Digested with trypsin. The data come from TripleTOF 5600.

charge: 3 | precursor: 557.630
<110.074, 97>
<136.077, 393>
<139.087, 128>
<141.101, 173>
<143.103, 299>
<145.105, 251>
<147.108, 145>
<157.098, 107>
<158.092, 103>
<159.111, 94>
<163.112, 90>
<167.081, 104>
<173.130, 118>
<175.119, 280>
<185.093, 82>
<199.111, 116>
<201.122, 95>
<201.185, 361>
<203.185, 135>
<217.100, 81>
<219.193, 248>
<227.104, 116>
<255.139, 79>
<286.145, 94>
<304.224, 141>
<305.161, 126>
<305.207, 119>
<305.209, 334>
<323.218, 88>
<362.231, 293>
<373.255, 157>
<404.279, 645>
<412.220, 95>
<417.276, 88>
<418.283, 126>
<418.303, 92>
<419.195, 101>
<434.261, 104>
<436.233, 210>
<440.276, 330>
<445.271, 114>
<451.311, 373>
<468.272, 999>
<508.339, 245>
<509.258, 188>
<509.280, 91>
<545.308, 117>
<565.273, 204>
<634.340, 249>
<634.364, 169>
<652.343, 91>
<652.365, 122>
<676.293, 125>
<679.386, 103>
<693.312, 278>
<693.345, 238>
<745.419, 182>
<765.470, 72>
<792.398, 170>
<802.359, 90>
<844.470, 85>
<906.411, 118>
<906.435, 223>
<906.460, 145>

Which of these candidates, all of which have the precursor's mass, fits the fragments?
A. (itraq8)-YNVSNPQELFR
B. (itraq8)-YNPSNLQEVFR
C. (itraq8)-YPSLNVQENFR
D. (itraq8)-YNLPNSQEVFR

C.

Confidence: 0.90
Marked peaks: 468.272 = b1 | 136.077 = immonium Y | 440.276 = a1 | 175.119 = y1 | 634.340 = b3-18 | 693.345 = y5 | 906.435 = y7 | 436.233 = y3 | 565.273 = y4 | 792.398 = y6 | 305.161 = y2-17 | 676.293 = y5-17 | 652.365 = b3 | 158.092 = y1-17 | 412.220 = internal-PSLN